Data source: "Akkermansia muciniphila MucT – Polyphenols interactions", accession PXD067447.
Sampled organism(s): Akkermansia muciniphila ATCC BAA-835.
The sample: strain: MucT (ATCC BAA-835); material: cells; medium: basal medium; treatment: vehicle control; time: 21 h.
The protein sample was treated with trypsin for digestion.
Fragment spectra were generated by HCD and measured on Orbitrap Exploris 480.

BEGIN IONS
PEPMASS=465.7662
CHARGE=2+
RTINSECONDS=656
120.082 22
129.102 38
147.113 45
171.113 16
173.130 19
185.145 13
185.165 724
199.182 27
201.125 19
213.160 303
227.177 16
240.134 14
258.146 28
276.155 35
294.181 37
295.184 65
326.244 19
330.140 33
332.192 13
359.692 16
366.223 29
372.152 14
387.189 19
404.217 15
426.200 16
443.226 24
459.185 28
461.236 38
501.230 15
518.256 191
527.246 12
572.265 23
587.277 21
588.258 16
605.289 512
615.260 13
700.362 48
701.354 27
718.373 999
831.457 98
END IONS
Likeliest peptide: VILSGGQEK
Match probability: 99%
PTMs: none; Formula: C40H71N11O14; Explained intensity: 91%; Bonds covered: 8 of 8; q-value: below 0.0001; From protein: Carboxyl transferase (Amuc_0201, B2UM96); Position in protein: 18-26; Precursor neutral mass: 929.518 Da; Stretches of unproven order: none
Interpreted peaks: 718.373 -> y7, 185.165 -> a2, 605.289 -> y6, 213.160 -> b2, 518.256 -> y5, 831.457 -> y8, 700.362 -> y7-H2O, 147.113 -> y1, 129.102 -> y1-H2O, 461.236 -> y4, 276.155 -> y2, 330.140 -> int. SGGQ, 258.146 -> y2-H2O, 199.182 -> int. IL-CO, 443.226 -> y4-H2O, 587.277 -> y6-H2O, 201.125 -> int. LS, 173.130 -> int. LS-CO, 326.244 -> b3, 387.189 -> y3-NH3, 227.177 -> int. IL, 588.258 -> y6-NH3, 359.692 -> y7++, 501.230 -> y5-NH3, 404.217 -> y3, 372.152 -> int. GGQE